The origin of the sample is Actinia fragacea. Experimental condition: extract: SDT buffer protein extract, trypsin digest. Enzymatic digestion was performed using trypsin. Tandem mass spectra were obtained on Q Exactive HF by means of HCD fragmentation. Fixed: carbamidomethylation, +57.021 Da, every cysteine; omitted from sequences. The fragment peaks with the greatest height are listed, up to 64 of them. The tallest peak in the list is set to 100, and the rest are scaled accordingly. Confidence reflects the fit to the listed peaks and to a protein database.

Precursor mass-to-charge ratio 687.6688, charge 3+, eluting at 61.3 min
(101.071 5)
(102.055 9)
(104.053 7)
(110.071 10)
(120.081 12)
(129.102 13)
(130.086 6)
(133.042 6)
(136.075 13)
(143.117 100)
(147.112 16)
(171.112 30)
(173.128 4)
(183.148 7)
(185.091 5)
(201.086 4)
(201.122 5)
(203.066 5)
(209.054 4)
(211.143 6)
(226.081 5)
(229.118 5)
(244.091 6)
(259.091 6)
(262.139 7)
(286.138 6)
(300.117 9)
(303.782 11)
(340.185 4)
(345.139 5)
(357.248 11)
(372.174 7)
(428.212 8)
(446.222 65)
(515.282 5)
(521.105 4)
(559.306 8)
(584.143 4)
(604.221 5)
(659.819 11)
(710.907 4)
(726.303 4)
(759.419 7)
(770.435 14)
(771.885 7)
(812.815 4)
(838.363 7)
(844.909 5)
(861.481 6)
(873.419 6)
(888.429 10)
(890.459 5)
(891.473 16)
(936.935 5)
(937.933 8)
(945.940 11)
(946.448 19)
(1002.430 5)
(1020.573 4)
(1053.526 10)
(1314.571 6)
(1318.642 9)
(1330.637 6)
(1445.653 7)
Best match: no reliable match